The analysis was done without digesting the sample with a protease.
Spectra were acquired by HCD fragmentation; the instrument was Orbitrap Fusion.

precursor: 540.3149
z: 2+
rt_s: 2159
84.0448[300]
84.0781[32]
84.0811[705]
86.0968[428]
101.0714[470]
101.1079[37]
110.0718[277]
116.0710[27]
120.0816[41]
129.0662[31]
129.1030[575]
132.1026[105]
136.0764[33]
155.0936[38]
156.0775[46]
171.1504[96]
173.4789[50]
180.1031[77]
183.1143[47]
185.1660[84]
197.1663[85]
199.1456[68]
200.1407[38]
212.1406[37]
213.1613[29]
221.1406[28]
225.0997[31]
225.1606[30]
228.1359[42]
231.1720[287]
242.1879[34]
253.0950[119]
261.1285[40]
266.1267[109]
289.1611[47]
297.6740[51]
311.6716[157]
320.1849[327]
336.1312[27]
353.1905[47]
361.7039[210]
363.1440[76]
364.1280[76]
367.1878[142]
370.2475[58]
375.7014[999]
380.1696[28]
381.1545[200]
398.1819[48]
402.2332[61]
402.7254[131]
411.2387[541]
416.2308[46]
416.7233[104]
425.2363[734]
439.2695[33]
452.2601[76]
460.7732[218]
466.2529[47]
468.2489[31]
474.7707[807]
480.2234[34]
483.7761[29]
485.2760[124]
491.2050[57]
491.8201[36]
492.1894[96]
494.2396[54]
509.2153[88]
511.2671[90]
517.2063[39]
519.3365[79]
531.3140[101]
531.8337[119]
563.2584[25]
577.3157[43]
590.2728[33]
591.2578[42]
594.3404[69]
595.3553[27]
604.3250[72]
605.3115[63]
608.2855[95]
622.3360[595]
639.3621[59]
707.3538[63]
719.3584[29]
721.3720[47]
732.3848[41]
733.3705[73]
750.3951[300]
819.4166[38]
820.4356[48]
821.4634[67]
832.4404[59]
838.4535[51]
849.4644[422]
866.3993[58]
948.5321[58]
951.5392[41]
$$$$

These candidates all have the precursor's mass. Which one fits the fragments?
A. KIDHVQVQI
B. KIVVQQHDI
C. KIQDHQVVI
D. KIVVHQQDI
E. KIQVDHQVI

C, peptide KIQDHQVVI.

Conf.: high, 99%
Fragment matches:
* 84.0448 = imm Q-NH3
* 84.0811 = imm K-NH3
* 86.0968 = imm L/I
* 101.0714 = imm Q
* 101.1079 = a1
* 110.0718 = imm H
* 132.1026 = y1
* 171.1504 = int VV-CO
* 199.1456 = int VV
* 200.1407 = int QV-CO
* 213.1613 = y2-H2O
* 225.0997 = int DH-CO
* 225.1606 = b2-NH3
* 228.1359 = int QV
* 231.1720 = y2
* 242.1879 = b2
* 253.0950 = int DH
* 266.1267 = int HQ
* 311.6716 = b5++
* 367.1878 = b6-NH3++
* 370.2475 = b3
* 375.7014 = b6++
* 381.1545 = int QDH
* 416.2308 = b7-H2O++
* 416.7233 = b7-NH3++
* 425.2363 = b7++
* 466.2529 = b8-NH3++
* 468.2489 = b4-NH3
* 474.7707 = b8++
* 480.2234 = int DHQV
* 485.2760 = b4
* 494.2396 = int IQDH
* 509.2153 = int QDHQ
* 531.3140 = p-H2O++
* 594.3404 = a5
* 595.3553 = y5
* 604.3250 = b5-H2O
* 605.3115 = b5-NH3
* 622.3360 = b5
* 732.3848 = b6-H2O
* 733.3705 = b6-NH3
* 750.3951 = b6
* 820.4356 = y7-H2O
* 832.4404 = b7-NH3
* 838.4535 = y7
* 849.4644 = b7
* 948.5321 = b8
* 951.5392 = y8